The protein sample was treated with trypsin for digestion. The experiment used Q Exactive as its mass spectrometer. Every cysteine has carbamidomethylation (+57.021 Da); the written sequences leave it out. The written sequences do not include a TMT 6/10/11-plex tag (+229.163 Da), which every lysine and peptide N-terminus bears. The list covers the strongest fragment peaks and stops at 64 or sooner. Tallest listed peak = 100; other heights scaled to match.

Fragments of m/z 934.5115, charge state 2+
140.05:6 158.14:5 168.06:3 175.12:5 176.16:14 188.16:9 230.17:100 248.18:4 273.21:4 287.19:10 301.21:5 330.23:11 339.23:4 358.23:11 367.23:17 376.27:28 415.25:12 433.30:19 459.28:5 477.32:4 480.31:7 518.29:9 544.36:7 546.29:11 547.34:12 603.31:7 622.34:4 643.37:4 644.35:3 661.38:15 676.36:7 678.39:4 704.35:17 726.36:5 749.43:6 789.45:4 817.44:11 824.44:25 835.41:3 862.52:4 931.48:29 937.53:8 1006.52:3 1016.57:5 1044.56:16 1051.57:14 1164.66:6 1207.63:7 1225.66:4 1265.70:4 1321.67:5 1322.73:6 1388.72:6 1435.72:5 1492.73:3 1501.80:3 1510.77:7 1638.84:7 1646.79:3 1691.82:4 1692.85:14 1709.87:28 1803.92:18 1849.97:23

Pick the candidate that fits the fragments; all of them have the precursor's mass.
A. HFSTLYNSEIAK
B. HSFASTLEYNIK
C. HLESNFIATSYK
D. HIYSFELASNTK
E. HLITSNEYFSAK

Selected: D, HIYSFELASNTK.

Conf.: fairly high
Ions assigned:
230.17  cleaved tag
339.23  a1
367.23  b1
376.27  y1
477.32  y2
480.31  b2
643.37  b3
678.39  y4
749.43  y5
862.52  y6
1006.52  b6
1225.66  y9
1388.72  y10
1501.80  y11